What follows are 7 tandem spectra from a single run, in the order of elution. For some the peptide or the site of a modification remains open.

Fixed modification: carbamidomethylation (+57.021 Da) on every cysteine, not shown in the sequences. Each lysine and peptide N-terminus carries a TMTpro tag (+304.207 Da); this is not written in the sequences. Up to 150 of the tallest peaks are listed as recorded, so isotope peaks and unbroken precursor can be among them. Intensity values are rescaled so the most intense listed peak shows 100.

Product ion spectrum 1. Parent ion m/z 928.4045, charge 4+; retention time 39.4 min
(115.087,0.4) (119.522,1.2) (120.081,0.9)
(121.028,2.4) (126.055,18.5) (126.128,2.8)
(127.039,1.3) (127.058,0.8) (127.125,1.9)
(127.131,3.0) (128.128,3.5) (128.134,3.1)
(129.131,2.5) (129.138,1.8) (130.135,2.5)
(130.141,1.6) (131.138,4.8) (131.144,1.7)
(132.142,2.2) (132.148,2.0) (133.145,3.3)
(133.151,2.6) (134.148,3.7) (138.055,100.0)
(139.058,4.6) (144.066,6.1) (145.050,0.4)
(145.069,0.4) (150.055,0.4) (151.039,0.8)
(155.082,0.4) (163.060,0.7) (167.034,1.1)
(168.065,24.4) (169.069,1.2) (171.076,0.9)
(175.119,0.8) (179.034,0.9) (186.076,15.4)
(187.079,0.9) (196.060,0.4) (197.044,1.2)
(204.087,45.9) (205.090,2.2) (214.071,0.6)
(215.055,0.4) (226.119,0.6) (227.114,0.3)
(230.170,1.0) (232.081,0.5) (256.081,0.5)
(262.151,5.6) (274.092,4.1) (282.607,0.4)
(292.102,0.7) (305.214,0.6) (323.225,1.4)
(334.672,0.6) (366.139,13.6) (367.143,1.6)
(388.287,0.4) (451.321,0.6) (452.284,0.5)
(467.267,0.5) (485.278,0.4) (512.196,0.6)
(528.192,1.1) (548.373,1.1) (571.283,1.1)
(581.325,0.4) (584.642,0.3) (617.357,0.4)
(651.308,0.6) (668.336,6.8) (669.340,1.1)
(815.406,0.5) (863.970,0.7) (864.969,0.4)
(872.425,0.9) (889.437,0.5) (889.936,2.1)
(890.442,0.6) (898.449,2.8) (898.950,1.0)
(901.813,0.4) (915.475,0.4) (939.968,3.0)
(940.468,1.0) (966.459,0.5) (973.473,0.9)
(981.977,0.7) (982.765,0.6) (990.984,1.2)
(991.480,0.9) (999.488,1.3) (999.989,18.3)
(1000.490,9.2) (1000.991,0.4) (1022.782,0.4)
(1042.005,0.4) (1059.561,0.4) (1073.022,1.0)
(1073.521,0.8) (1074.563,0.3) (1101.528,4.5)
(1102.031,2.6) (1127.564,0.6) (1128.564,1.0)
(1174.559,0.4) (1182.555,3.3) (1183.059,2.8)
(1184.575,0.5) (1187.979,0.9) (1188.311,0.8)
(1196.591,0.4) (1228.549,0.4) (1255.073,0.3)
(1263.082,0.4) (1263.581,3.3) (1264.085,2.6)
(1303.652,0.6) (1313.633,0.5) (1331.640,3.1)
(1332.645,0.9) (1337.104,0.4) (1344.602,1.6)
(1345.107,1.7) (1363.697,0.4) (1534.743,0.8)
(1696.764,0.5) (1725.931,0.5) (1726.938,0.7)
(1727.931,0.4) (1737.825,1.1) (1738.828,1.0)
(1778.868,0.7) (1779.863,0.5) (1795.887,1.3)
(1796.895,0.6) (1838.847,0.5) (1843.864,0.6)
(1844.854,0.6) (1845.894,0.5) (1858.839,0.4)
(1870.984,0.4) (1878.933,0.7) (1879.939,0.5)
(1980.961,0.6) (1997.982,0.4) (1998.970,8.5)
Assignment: FENQTGFPPPDSR with an N-glycan of about 1915 Da, composition not settled (90%)
What each peak is: y2 262.15, y5 571.28, y6 668.34, y10 1101.53, b7 1128.56, HexNAc fragment oxonium 138.06, HexNAc fragment oxonium 144.07, HexNAc-2H2O oxonium 168.07, HexNAc-H2O oxonium 186.08, HexNAc oxonium 204.09, HexHexNAc oxonium 366.14, Hex2HexNAc oxonium 528.19, Y0²⁺ 898.45, Y1²⁺ 999.99, Y1+Fuc²⁺ 1073.02, Y3²⁺ 1182.56, Y4²⁺ 1263.58, Y0 1795.89, Y1 1998.97, whole tag 305.21, tag reporter 126.13, tag reporter 127.13, tag reporter 127.13, tag reporter 128.13, tag reporter 128.13, tag reporter 129.13, tag reporter 129.14, tag reporter 130.14, tag reporter 130.14, tag reporter 131.14, tag reporter 131.14, tag reporter 132.14, tag reporter 132.15, tag reporter 133.15, tag reporter 133.15, tag reporter 134.15, HexNAc fragment oxonium M+1 139.06, HexNAc fragment oxonium M+1 145.07, HexNAc-2H2O oxonium M+1 169.07, HexNAc-H2O oxonium M+1 187.08, HexNAc oxonium M+1 205.09, HexHexNAc oxonium M+1 367.14, y6 M+1 669.34, Y0²⁺ M+1 898.95, Y1²⁺ M+1 1000.49, Y1²⁺ M+2 1000.99, Y1+Fuc²⁺ M+1 1073.52, Y3²⁺ M+1 1183.06, Y4²⁺ M+1 1264.09, Y0 M+1 1796.90

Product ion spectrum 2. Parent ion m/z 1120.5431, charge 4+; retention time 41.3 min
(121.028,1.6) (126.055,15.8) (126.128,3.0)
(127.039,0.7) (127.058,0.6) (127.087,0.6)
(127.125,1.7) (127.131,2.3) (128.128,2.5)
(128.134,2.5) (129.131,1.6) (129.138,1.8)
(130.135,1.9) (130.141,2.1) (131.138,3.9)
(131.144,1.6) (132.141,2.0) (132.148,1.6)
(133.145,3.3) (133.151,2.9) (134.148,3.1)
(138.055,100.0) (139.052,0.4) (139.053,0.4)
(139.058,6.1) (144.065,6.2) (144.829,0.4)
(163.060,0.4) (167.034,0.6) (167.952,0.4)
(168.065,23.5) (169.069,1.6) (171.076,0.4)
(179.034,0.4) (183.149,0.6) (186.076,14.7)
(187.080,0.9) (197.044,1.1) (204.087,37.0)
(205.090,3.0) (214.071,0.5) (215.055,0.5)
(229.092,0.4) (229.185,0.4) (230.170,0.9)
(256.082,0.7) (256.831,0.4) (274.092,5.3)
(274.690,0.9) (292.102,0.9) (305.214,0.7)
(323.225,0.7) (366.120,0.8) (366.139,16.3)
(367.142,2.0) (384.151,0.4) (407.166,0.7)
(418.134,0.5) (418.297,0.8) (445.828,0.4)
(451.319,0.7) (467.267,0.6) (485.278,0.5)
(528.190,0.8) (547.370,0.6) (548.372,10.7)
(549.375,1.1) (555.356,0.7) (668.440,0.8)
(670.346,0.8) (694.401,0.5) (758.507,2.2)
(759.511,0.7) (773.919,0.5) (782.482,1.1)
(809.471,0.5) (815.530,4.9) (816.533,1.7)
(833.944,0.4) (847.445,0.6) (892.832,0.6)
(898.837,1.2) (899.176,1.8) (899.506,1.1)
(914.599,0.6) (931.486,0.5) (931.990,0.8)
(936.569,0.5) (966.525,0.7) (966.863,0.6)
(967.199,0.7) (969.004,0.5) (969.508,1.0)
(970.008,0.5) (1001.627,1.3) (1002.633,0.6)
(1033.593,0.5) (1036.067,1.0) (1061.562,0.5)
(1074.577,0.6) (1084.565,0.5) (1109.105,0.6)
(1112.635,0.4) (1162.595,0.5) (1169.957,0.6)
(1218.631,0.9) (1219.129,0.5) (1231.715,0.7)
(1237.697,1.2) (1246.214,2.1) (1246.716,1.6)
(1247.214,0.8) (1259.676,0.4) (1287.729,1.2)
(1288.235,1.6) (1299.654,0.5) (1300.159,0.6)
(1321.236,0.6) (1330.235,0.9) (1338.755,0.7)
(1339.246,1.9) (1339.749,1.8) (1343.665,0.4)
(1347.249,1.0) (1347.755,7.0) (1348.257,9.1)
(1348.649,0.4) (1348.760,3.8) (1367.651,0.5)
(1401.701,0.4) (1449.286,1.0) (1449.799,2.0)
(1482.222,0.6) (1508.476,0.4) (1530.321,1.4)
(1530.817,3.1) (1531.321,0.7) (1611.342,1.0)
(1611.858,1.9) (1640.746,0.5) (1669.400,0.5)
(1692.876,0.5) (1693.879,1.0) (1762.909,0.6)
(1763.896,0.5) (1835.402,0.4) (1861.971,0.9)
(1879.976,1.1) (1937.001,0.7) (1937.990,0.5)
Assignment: LHINHNN[Glycan:HexNAc5Hex6]LTESVGPLPK (90%)
Precursor error: +2.0 ppm; Cleavages seen: 5 of 16; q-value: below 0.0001; Order not fixed by the main ion series: L1-N4, H5-E10, S11-V12, P14-L15, P16-K17
What each peak is: y2 548.37, y4 758.51, y5 815.53, y7 1001.63, b4 782.48, HexNAc fragment oxonium 138.06, HexNAc fragment oxonium 144.07, HexNAc-2H2O oxonium 168.07, HexNAc-H2O oxonium 186.08, HexNAc oxonium 204.09, HexHexNAc oxonium 366.14, Y1³⁺ 898.84, Y0²⁺ 1246.21, Y1²⁺ 1347.76, Y2²⁺ 1449.29, Y3²⁺ 1530.32, internal NN 229.09, whole tag 305.21, tag reporter 126.13, tag reporter 127.13, tag reporter 127.13, tag reporter 128.13, tag reporter 128.13, tag reporter 129.13, tag reporter 129.14, tag reporter 130.14, tag reporter 130.14, tag reporter 131.14, tag reporter 131.14, tag reporter 132.14, tag reporter 132.15, tag reporter 133.15, tag reporter 133.15, tag reporter 134.15, HexNAc fragment oxonium M+1 139.06, HexNAc-2H2O oxonium M+1 169.07, HexNAc-H2O oxonium M+1 187.08, HexNAc oxonium M+1 205.09, HexHexNAc oxonium M+1 367.14, y2 M+1 549.38, y4 M+1 759.51, y5 M+1 816.53, Y1³⁺ M+1 899.18, Y1³⁺ M+2 899.51, y7 M+1 1002.63, Y0²⁺ M+1 1246.72, Y0²⁺ M+2 1247.21, Y1²⁺ M+1 1348.26, Y1²⁺ M+2 1348.76, Y2²⁺ M+1 1449.80, Y3²⁺ M+1 1530.82, Y3²⁺ M+2 1531.32

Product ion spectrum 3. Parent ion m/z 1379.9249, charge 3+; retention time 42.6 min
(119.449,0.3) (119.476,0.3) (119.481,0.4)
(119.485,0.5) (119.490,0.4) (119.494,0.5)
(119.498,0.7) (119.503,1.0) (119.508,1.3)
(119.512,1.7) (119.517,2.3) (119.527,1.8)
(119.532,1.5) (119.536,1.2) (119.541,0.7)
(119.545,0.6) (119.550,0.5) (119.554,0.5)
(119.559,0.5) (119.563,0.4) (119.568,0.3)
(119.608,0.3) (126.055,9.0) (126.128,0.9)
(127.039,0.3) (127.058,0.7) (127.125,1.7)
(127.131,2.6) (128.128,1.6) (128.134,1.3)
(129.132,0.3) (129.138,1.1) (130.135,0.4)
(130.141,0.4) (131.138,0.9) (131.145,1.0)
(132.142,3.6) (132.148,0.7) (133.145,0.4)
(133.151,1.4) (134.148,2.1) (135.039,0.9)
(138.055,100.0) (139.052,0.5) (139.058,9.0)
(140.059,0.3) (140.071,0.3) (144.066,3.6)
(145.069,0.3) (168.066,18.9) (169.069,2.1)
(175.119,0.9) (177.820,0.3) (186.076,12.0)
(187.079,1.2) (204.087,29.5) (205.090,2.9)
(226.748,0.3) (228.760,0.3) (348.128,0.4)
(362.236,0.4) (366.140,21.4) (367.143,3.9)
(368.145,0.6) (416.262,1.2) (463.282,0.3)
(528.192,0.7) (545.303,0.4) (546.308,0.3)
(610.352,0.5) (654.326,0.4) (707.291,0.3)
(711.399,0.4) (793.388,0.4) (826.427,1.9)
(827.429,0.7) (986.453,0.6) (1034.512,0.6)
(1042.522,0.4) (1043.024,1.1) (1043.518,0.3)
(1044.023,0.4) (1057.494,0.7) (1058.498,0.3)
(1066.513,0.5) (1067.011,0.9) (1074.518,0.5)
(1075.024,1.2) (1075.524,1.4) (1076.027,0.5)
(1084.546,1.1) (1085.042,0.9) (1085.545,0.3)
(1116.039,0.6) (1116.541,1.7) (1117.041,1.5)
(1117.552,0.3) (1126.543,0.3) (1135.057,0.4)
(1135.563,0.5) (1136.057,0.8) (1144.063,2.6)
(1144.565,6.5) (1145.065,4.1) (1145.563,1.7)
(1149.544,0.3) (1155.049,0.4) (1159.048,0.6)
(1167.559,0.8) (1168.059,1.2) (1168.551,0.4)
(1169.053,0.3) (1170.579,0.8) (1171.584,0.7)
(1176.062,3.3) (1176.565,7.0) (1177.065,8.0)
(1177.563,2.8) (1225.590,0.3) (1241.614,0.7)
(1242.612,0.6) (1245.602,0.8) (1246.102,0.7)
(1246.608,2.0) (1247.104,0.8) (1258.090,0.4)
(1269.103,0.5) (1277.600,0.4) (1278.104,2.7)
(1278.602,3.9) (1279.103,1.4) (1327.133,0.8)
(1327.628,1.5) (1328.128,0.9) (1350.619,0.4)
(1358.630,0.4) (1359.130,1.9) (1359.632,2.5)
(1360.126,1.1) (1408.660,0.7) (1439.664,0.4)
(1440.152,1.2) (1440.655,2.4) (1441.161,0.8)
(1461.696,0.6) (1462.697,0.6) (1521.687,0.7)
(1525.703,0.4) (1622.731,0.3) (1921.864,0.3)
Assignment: not identified

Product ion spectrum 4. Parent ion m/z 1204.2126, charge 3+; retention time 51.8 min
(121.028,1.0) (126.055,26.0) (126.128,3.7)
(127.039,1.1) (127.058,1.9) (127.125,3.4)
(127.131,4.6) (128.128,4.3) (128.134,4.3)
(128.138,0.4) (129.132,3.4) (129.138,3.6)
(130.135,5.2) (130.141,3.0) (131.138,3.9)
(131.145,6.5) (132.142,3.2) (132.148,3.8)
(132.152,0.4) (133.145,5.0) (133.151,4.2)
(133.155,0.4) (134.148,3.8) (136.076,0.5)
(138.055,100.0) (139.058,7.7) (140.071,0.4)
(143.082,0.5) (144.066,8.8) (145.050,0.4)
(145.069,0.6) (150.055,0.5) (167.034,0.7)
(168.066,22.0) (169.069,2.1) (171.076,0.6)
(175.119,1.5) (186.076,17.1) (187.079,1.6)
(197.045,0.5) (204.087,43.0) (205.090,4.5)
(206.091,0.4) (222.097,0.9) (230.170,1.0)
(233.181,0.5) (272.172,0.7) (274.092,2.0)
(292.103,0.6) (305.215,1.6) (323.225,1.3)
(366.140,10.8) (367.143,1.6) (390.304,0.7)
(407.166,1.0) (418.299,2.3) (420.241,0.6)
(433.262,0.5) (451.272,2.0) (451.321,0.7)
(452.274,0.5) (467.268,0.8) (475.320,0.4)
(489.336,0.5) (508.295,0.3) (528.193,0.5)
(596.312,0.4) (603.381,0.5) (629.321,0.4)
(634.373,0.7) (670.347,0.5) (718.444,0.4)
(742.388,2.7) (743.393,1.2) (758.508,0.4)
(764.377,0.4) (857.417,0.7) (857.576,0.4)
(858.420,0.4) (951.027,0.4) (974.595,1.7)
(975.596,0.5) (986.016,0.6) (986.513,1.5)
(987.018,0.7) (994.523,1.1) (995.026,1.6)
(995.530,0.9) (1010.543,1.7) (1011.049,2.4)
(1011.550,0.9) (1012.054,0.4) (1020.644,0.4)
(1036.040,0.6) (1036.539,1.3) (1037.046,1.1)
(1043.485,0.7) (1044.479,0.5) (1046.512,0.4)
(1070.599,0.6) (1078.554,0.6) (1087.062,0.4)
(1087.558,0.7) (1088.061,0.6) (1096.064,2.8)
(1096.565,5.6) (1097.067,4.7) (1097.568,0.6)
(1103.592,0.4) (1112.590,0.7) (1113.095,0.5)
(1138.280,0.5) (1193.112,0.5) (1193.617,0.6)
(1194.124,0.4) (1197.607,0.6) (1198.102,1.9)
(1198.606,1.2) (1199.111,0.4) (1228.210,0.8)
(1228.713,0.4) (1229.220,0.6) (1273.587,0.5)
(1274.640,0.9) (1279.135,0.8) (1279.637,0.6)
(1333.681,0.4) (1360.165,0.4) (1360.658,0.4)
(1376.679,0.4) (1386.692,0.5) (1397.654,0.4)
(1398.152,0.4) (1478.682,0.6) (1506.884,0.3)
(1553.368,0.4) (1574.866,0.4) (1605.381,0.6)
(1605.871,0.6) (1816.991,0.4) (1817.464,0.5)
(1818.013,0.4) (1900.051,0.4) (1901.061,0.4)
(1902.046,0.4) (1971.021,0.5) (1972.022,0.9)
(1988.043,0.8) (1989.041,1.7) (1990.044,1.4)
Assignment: LAN[Glycan:HexNAc4Hex5]LTQGEDQYYLR (90%)
Precursor error: +0.2 ppm; Cleavages seen: 4 of 13; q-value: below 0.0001; Order not fixed by the main ion series: A2-D9, Q10-Y11, Y12-L13
What each peak is: y1 175.12, y3 451.27, y5 742.39, b1 418.30, HexNAc fragment oxonium 138.06, HexNAc fragment oxonium 144.07, HexNAc-2H2O oxonium 168.07, HexNAc-H2O oxonium 186.08, HexNAc oxonium 204.09, HexHexNAc oxonium 366.14, Y0²⁺ 994.52, Y1²⁺ 1096.06, whole tag 305.22, tag reporter 126.13, tag reporter 127.13, tag reporter 127.13, tag reporter 128.13, tag reporter 128.13, tag reporter 128.14, tag reporter 129.13, tag reporter 129.14, tag reporter 130.14, tag reporter 130.14, tag reporter 131.14, tag reporter 131.15, tag reporter 132.14, tag reporter 132.15, tag reporter 132.15, tag reporter 133.15, tag reporter 133.15, tag reporter 133.16, tag reporter 134.15, HexNAc fragment oxonium M+1 139.06, HexNAc fragment oxonium M+1 145.07, HexNAc-2H2O oxonium M+1 169.07, HexNAc-H2O oxonium M+1 187.08, HexNAc oxonium M+1 205.09, HexNAc oxonium M+2 206.09, HexHexNAc oxonium M+1 367.14, y3 M+1 452.27, y5 M+1 743.39, Y0²⁺ M+1 995.03, Y0²⁺ M+2 995.53, Y1²⁺ M+1 1096.57, Y1²⁺ M+2 1097.07, Y1²⁺ M+3 1097.57

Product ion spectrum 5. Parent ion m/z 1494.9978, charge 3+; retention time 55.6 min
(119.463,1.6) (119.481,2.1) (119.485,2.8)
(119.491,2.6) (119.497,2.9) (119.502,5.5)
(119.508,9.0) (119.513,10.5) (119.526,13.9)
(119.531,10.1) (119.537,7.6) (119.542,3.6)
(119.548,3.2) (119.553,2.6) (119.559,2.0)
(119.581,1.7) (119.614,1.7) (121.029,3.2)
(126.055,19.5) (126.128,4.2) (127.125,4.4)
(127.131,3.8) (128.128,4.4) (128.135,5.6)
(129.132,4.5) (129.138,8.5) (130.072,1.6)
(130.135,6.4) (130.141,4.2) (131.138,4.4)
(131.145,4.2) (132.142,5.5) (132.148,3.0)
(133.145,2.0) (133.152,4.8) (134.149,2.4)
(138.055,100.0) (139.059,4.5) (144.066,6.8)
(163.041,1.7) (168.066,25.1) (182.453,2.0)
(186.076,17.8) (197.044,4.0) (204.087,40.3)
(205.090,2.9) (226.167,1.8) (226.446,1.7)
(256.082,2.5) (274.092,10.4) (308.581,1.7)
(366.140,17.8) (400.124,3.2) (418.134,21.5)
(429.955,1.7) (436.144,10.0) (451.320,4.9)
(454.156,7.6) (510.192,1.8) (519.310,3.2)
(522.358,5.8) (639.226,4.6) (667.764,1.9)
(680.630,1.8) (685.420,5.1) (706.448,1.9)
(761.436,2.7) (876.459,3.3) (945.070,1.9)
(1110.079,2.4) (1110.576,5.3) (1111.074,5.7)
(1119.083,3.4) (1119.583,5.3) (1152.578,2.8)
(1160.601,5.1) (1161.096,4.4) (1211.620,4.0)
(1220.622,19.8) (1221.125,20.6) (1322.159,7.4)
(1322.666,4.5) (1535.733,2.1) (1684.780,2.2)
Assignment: VDLEDFENNTAYAK, glycosylated (about 2246 Da of glycan, composition uncertain) (90%)
What each peak is: y1 451.32, y1²⁺ 226.17, y2 522.36, y3 685.42, b2 519.31, b4 761.44, b5 876.46, b7 1152.58, HexNAc fragment oxonium 138.06, HexNAc fragment oxonium 144.07, HexNAc-2H2O oxonium 168.07, HexNAc-H2O oxonium 186.08, HexNAc oxonium 204.09, NeuAc-H2O oxonium 274.09, HexHexNAc oxonium 366.14, Y0²⁺ 1119.08, Y1²⁺ 1220.62, Y2²⁺ 1322.16, tag reporter 126.13, tag reporter 127.13, tag reporter 127.13, tag reporter 128.13, tag reporter 128.14, tag reporter 129.13, tag reporter 129.14, tag reporter 130.14, tag reporter 130.14, tag reporter 131.14, tag reporter 131.15, tag reporter 132.14, tag reporter 132.15, tag reporter 133.15, tag reporter 133.15, tag reporter 134.15, HexNAc fragment oxonium M+1 139.06, HexNAc oxonium M+1 205.09, Y0²⁺ M+1 1119.58, Y1²⁺ M+1 1221.13, Y2²⁺ M+1 1322.67

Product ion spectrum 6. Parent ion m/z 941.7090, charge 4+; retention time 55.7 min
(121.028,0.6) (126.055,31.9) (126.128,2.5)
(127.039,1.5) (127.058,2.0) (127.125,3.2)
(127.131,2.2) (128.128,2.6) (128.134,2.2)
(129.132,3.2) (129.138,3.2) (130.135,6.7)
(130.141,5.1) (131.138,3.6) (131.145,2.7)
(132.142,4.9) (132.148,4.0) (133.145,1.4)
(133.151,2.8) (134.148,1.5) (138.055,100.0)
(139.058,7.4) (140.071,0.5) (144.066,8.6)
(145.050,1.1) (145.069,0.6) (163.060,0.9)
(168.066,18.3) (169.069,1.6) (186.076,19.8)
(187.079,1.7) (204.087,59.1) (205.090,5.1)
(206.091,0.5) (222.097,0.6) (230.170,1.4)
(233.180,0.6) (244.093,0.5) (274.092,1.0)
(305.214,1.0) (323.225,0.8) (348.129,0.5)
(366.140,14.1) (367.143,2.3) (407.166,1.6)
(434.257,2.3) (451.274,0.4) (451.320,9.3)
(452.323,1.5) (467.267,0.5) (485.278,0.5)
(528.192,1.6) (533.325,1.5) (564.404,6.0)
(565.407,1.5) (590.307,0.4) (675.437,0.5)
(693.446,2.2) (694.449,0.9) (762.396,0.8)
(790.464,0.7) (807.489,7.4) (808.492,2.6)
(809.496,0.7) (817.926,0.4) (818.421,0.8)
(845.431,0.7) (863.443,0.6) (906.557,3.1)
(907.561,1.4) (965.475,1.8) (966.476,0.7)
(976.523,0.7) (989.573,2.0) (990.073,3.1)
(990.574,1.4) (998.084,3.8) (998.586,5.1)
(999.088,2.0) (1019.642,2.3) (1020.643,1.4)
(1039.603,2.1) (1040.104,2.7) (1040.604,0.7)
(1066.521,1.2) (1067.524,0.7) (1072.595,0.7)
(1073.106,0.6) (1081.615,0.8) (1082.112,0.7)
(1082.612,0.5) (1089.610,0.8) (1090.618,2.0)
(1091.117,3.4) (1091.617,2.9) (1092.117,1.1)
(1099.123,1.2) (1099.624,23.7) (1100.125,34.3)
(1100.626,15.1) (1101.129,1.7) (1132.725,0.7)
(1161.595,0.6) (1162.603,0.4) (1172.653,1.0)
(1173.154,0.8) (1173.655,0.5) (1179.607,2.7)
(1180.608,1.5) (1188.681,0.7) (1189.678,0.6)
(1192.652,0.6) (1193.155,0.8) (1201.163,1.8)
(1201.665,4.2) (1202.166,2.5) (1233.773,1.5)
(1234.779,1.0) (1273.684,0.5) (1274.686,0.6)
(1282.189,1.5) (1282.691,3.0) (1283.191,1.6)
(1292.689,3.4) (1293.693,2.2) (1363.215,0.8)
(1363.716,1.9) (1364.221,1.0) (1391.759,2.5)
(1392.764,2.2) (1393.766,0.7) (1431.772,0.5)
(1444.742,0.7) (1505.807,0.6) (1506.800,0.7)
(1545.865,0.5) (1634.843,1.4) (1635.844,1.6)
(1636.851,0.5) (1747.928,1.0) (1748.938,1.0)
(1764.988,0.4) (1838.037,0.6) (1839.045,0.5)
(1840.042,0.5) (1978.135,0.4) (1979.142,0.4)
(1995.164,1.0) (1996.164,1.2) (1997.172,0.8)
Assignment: EVN[Glycan:HexNAc4Hex5Fuc1]DTLLVNELK (90%)
Precursor error: +3.4 ppm; Cleavages seen: 9 of 11; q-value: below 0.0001; Order not fixed by the main ion series: N3-D4, T5-L6
What each peak is: y1 451.32, y2 564.40, y3 693.45, y4 807.49, y5 906.56, y6 1019.64, y8 1233.77, b1 434.26, b2 533.33, y3-H2O 675.44, HexNAc fragment oxonium 138.06, HexNAc fragment oxonium 144.07, HexNAc-2H2O oxonium 168.07, HexNAc-H2O oxonium 186.08, HexNAc oxonium 204.09, HexHexNAc oxonium 366.14, Hex2HexNAc oxonium 528.19, Y0²⁺ 998.08, Y1²⁺ 1099.62, Y1+Fuc²⁺ 1172.65, Y2²⁺ 1201.16, Y3²⁺ 1282.19, internal NE 244.09, whole tag 305.21, tag reporter 126.13, tag reporter 127.13, tag reporter 127.13, tag reporter 128.13, tag reporter 128.13, tag reporter 129.13, tag reporter 129.14, tag reporter 130.14, tag reporter 130.14, tag reporter 131.14, tag reporter 131.15, tag reporter 132.14, tag reporter 132.15, tag reporter 133.15, tag reporter 133.15, tag reporter 134.15, HexNAc fragment oxonium M+1 139.06, HexNAc fragment oxonium M+1 145.07, HexNAc-2H2O oxonium M+1 169.07, HexNAc-H2O oxonium M+1 187.08, HexNAc oxonium M+1 205.09, HexNAc oxonium M+2 206.09, HexHexNAc oxonium M+1 367.14, y1 M+1 452.32, y2 M+1 565.41, y3 M+1 694.45, y4 M+1 808.49, y4 M+2 809.50, y5 M+1 907.56, Y0²⁺ M+1 998.59, Y0²⁺ M+2 999.09, y6 M+1 1020.64, Y1²⁺ M+1 1100.13, Y1²⁺ M+2 1100.63, Y1²⁺ M+3 1101.13, Y1+Fuc²⁺ M+1 1173.15, Y1+Fuc²⁺ M+2 1173.66, Y2²⁺ M+1 1201.67, Y2²⁺ M+2 1202.17, y8 M+1 1234.78, Y3²⁺ M+1 1282.69, Y3²⁺ M+2 1283.19

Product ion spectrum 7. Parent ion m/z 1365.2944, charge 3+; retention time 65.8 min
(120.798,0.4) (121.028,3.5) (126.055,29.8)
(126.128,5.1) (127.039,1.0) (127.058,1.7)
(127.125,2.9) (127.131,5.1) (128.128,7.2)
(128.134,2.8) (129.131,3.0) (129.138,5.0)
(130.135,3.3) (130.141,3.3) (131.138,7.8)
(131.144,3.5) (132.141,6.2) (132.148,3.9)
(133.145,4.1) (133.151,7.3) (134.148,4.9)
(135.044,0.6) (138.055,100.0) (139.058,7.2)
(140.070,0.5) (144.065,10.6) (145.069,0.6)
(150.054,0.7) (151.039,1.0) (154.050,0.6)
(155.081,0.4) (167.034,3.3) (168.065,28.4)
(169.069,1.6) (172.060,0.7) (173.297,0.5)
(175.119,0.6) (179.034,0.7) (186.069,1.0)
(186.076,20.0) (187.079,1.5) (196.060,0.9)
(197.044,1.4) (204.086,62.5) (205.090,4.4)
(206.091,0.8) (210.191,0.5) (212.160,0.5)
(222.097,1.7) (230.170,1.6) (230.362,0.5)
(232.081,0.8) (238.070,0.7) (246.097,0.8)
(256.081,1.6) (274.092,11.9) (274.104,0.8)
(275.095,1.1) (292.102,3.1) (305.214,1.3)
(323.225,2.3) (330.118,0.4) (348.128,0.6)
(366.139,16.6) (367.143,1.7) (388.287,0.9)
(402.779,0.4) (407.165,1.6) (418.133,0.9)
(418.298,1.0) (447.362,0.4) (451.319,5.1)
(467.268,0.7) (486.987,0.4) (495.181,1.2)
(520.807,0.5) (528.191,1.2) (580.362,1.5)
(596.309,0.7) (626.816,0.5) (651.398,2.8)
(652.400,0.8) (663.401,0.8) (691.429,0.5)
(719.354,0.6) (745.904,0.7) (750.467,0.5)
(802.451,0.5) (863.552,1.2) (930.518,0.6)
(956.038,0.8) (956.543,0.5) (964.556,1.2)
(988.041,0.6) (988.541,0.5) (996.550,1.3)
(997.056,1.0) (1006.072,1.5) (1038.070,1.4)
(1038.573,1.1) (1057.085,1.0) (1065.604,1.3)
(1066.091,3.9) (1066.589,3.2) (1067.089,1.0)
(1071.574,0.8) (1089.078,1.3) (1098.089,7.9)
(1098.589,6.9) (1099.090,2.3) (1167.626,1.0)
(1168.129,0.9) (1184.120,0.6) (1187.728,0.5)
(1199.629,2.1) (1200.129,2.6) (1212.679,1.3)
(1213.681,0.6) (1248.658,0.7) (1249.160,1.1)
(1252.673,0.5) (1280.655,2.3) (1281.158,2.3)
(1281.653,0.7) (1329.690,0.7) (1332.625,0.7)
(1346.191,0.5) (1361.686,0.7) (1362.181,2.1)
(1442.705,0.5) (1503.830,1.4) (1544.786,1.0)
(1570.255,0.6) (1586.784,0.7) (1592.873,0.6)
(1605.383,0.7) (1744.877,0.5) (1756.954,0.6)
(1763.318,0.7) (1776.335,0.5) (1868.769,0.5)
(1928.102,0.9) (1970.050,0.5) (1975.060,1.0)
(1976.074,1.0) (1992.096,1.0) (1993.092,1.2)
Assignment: NM[Oxidation]TLFSDLVAEK carrying about 2102 Da of N-glycan of unsettled composition (90%)
What each peak is: y1 451.32, y2 580.36, y3 651.40, y5 863.55, y7 1065.60, y8 1212.68, HexNAc fragment oxonium 138.06, HexNAc fragment oxonium 144.07, HexNAc-2H2O oxonium 168.07, HexNAc-H2O oxonium 186.08, HexNAc oxonium 204.09, HexHexNAc oxonium 366.14, Hex2HexNAc oxonium 528.19, Y0²⁺ 996.55, Y1²⁺ 1098.09, Y2²⁺ 1199.63, Y3²⁺ 1280.66, whole tag 305.21, tag reporter 126.13, tag reporter 127.13, tag reporter 127.13, tag reporter 128.13, tag reporter 128.13, tag reporter 129.13, tag reporter 129.14, tag reporter 130.14, tag reporter 130.14, tag reporter 131.14, tag reporter 131.14, tag reporter 132.14, tag reporter 132.15, tag reporter 133.15, tag reporter 133.15, tag reporter 134.15, HexNAc fragment oxonium M+1 139.06, HexNAc fragment oxonium M+1 145.07, HexNAc-2H2O oxonium M+1 169.07, HexNAc-H2O oxonium M+1 187.08, HexNAc oxonium M+1 205.09, HexNAc oxonium M+2 206.09, HexHexNAc oxonium M+1 367.14, y3 M+1 652.40, Y0²⁺ M+1 997.06, Y1²⁺ M+1 1098.59, Y1²⁺ M+2 1099.09, Y2²⁺ M+1 1200.13, y8 M+1 1213.68, Y3²⁺ M+1 1281.16, Y3²⁺ M+2 1281.65

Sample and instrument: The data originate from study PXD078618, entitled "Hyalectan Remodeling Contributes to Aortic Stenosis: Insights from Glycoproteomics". Taxon: Homo sapiens. Guanidine HCl extracts of valve leaflets; reduction, alkylation, trypsin/LysC digestion, C18 cleanup, TMTpro 16plex labelling, HILIC-Z glycopeptide enrichment into 16 fractions; nanoLC C18 on Orbitrap Ascend with HCD-alt-EThcD. Recorded for this sample: material: aortic valve leaflet; extract: guanidine HCl extract, glycopeptide enriched (HILIC-Z); multiplexed groups: control valve, noncalcified and calcified regions of diseased valve, pooled reference. Protein cleavage by trypsin. Acquired on Orbitrap Ascend with HCD.